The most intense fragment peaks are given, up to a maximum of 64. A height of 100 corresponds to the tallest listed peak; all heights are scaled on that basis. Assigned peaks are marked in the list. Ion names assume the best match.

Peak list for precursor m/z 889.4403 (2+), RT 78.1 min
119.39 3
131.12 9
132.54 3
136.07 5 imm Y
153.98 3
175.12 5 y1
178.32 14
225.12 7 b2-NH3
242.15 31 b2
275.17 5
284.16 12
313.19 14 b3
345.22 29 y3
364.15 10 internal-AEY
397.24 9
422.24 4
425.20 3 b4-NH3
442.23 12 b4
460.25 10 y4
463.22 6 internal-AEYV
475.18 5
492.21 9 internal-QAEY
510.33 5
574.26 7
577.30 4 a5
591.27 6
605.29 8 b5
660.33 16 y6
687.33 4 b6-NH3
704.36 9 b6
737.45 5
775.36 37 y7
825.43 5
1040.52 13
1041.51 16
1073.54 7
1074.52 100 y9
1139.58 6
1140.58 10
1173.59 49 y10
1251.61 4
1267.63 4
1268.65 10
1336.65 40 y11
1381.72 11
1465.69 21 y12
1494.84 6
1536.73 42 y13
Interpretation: IQAEYVWIDAEN[Deamidated]GLR (99%)
Modified residues: deamidation on N12; Chemical formula: C80H120N20O26; Precursor error: -1.2 ppm; Intensity explained: 72%; Backbone bonds with an ion: 10 of 14; Organism: Rhodotorula toruloides; Neutral mass: 1776.866 Da; Residues the ladder does not order: I1-Q2, W7-I8, A10-E11, G13-L14

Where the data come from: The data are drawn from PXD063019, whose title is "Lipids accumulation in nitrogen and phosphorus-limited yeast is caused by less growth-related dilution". Species listed for the study: Yarrowia lipolytica and Rhodotorula toruloides. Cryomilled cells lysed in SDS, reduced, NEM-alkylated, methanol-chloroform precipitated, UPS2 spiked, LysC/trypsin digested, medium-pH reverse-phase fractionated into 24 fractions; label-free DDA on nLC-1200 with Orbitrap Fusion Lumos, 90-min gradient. Recorded for this sample: strain: IFO0880; material: cells; method: label-free data-dependent acquisition, Orbitrap Fusion Lumos. Digestion enzyme: trypsin. Acquired with HCD fragmentation.